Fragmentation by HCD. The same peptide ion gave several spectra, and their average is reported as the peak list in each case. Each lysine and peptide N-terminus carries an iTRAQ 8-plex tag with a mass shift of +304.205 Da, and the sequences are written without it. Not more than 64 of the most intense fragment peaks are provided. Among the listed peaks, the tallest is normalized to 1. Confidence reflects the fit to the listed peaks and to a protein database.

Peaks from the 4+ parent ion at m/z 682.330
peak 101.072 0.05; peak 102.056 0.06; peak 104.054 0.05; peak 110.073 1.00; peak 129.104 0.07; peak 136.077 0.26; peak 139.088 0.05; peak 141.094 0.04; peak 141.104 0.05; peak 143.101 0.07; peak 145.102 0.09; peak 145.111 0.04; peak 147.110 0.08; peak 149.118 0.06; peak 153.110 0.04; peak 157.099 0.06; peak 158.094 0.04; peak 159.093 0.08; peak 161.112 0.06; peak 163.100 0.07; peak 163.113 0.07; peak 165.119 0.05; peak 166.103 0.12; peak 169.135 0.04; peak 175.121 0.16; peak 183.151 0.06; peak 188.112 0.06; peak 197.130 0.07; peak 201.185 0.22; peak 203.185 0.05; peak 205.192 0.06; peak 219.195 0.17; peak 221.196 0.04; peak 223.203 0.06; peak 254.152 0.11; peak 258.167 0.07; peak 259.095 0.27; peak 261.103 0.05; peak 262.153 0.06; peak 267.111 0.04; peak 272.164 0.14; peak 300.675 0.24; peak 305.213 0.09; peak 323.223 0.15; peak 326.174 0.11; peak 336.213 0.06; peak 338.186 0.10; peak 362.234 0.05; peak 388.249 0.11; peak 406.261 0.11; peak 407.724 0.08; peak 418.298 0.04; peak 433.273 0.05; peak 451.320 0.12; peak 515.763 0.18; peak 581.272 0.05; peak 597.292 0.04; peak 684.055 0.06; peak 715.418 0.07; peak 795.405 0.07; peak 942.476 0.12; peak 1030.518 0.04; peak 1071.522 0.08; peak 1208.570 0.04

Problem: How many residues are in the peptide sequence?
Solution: Residues: 21.

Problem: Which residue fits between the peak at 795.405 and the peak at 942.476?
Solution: The step is 147.071; phenylalanine (F) has residue mass 147.068 and matches it.

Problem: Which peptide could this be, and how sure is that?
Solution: THGVDTDYPLDHEFITGGEYR
Confidence: secure

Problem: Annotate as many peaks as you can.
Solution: y1 175.121; y2 338.186; y5 581.272; y7 795.405; y8 942.476; y9 1071.522; y10 1208.570; b1 406.261; b2^2 272.164; b3^2 300.675; b5^2 407.724; b7 1030.518; b7^2 515.763; b8^2 597.292; y1-NH3 158.094; internal GV-CO 129.104; internal GV 157.099; internal HE 267.111; internal PLD 326.174; imm(E) 102.056; imm(H) 110.073; imm(Y) 136.077; intact tag 305.213

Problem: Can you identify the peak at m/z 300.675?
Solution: The signal at m/z 300.675 corresponds to b3^2, namely the first 3 residues (THG), charge 2+.

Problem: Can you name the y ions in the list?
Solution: y1, y2, y5, y7, y8, y9 and y10.